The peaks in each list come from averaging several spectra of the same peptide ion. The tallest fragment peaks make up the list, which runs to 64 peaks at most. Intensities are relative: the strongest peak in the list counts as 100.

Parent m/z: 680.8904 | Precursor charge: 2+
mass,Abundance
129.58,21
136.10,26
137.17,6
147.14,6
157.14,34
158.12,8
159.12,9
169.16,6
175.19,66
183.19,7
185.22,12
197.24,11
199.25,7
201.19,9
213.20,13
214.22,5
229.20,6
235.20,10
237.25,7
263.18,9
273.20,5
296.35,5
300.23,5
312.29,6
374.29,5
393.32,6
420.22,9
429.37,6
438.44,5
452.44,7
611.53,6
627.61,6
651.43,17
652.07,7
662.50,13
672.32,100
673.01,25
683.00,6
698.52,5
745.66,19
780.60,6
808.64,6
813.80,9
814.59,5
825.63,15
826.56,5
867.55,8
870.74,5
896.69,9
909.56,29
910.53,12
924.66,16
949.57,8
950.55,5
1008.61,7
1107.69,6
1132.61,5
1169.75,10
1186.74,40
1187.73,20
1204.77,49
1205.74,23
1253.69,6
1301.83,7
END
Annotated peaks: 136.10 [immonium Y] | 157.14 [y1-H2O] | 175.19 [y1] | 237.25 [b2-NH3] | 273.20 [y2-NH3] | 420.22 [y3-NH3] | 452.44 [b4] | 662.50 [b6] | 672.32 [p-H2O++] | 808.64 [b7-NH3] | 825.63 [b7] | 826.56 [b7 isotope] | 896.69 [a8] | 909.56 [y7] | 910.53 [y7 isotope] | 924.66 [b8] | 1008.61 [y8] | 1107.69 [y9] | 1169.75 [b10-NH3] | 1186.74 [b10] | 1204.77 [y10] | 1205.74 [y10 isotope]
Likeliest peptide: RPVVPLYVFDR [near certain]
Molecular formula: C65H101N17O15
Matched intensity: 58%
Residues the ladder does not order: P5-L6, F9-D10

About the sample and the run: Organism(s): Zea mays. Ion dissociation was performed by HCD. Fragment tolerance: 0.5 m/z.